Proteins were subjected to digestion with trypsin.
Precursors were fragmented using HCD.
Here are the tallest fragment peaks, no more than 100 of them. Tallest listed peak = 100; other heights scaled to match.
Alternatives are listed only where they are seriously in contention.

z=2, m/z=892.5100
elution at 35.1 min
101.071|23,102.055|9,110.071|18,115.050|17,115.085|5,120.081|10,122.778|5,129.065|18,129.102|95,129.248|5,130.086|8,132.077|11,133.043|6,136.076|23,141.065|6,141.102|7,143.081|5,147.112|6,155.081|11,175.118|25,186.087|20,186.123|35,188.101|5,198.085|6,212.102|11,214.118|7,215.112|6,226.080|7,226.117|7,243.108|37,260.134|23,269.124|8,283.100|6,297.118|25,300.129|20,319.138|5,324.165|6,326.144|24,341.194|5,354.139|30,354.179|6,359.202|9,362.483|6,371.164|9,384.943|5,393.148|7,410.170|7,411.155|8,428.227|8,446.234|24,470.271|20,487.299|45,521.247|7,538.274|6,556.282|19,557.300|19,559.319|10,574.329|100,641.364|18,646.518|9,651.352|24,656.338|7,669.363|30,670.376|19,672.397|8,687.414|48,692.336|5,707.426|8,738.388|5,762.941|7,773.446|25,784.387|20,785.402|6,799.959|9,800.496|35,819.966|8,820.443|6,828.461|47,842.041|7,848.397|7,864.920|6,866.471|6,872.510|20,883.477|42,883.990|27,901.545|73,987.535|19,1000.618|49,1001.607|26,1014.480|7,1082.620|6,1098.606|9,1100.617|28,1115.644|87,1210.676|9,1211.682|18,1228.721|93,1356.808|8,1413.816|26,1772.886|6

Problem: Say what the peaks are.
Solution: y1 +K at 147.112; y4 +PSR at 487.299; y5 +S at 574.329; y6 +L at 687.414; y7 +I at 800.496; y8 +T at 901.545; y9 +V at 1000.618; y10 +D at 1115.644; y11 +L at 1228.721; y12 +K at 1356.808; y13 +G at 1413.816; y13++ at 707.426; y15++ +GQ at 799.959; y16++ +G at 828.461; b2 +GA at 129.065; b3 +G at 186.087; b4 +G at 243.108; b5 +Q at 371.164; b7 +GK at 556.282; b8 +L at 669.363; b9 +D at 784.387; b10 +V at 883.477; b13 +TIL at 1210.676; y1-H2O at 129.102; y1-NH3 at 130.086; y4-NH3 at 470.271; y5-NH3 at 557.300; y6-NH3 at 670.376; y10-NH3 at 1098.606; y11-NH3 at 1211.682; y14-NH3++ at 762.941; y16-NH3++ at 819.966; b5-NH3 at 354.139; b6-H2O at 410.170; b6-NH3 at 411.155; b7-H2O at 538.274; b8-H2O at 651.352; a2 at 101.071; a4 at 215.112; p-NH3++ at 883.990; internal GG at 115.050; internal GK at 186.123; internal GGQG at 300.129; internal PSR at 341.194

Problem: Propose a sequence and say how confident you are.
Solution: GAGGQGKLDVTILSPSRK
Probability: 99%